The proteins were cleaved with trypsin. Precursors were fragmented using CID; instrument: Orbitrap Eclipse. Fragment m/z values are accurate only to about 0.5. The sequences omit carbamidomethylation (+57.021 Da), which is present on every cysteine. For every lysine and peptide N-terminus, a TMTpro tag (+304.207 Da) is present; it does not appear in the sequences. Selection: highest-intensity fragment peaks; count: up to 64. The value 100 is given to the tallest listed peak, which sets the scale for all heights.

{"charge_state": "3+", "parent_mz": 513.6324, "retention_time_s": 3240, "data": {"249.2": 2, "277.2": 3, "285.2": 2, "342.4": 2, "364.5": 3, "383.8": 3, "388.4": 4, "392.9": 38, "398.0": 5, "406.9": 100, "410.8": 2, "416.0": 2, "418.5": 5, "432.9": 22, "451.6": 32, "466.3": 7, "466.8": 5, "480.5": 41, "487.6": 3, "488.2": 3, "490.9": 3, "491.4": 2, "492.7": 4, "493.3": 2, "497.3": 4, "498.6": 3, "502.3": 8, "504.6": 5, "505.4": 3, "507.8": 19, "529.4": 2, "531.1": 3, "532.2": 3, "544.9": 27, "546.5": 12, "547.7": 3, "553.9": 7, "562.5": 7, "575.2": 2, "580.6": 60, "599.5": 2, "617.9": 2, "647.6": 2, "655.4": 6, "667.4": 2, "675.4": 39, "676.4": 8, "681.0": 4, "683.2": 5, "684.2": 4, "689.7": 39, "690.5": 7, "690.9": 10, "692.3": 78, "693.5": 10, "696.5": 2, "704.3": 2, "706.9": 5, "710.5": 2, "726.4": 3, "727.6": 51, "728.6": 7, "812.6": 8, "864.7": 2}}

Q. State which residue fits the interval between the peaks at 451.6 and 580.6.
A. The interval measures 129.0 and matches glutamate (E), residue mass 129.0.

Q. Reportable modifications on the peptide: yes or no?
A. Nope.

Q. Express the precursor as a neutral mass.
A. Result 1537.875 Da; calc: (m/z − 1.00728) × 3.

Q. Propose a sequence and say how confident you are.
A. LQEHFEK (near certain, 99%)

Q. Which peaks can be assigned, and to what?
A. 406.9 [b4^2]; 418.5 [b1]; 432.9 [y4^2]; 451.6 [y1]; 480.5 [b5^2]; 507.8 [precursor-18^3]; 544.9 [b6^2]; 546.5 [b2]; 547.7 [b2 iso1]; 562.5 [y2-18]; 580.6 [y2]; 647.6 [a3]; 675.4 [b3]; 676.4 [b3 iso1]; 727.6 [y3]; 728.6 [y3 iso1]; 812.6 [b4]; 864.7 [y4]

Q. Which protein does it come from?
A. Protein PTHB1 (Bbs9, Q811G0), residues 619 to 625.

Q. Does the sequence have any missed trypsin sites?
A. No missed cleavages.